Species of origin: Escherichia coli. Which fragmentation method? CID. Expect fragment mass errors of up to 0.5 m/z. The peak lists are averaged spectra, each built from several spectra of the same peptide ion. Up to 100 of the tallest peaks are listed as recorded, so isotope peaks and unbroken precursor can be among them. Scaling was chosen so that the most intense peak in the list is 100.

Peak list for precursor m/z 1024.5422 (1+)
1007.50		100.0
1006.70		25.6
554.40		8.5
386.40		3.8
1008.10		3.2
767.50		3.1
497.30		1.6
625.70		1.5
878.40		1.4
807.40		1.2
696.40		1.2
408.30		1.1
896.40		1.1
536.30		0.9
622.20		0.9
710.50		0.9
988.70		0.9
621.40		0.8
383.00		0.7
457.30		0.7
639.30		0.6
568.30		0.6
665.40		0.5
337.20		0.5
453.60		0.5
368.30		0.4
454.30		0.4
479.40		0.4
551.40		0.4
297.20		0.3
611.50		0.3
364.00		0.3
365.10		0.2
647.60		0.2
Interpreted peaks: 554.40 y6 | 767.50 y9 +AAA | 1006.70 precursor-H2O | 1007.50 precursor-NH3
Proposed sequence: QEAAAPAPAAK
Estimated confidence: confident
Other possibilities: none found
Modifications: none
Chemical formula: C44H73N13O15
Cleavages seen: 2 of 10
Protein match: Dihydrolipoyllysine-residue acetyltransferase component of pyruvate dehydrogenase complex (aceF, P06959)
Residues: 292-302